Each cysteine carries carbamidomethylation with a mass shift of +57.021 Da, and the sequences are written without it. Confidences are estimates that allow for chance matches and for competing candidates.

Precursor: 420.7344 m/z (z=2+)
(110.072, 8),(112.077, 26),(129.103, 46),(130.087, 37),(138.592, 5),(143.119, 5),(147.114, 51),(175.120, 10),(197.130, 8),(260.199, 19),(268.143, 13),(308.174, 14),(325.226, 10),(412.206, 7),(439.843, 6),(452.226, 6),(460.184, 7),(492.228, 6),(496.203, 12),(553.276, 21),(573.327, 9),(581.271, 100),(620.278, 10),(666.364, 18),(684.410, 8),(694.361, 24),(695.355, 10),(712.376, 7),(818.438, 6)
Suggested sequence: Q(-nh3)RPSEIK, 0.70
Interpreted peaks:
b5: 581.271
y1: 147.114
y1-H2O: 129.103
y1-NH3: 130.087
b6: 694.361
a5: 553.276
y2: 260.199
a6: 666.364
b2: 268.143
y5: 573.327
b4: 452.226

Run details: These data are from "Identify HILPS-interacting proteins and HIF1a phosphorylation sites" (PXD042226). This one is from Homo sapiens. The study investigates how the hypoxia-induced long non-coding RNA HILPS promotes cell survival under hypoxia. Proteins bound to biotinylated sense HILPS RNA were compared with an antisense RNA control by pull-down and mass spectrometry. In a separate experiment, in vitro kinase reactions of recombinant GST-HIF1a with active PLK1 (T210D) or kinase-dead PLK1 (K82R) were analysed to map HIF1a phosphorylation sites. Sample conditions: material: RNA pull-down eluate; treatment: bait: biotinylated antisense HILPS RNA (control). For digestion, trypsin was used. Which instrument and fragmentation? Q Exactive and HCD.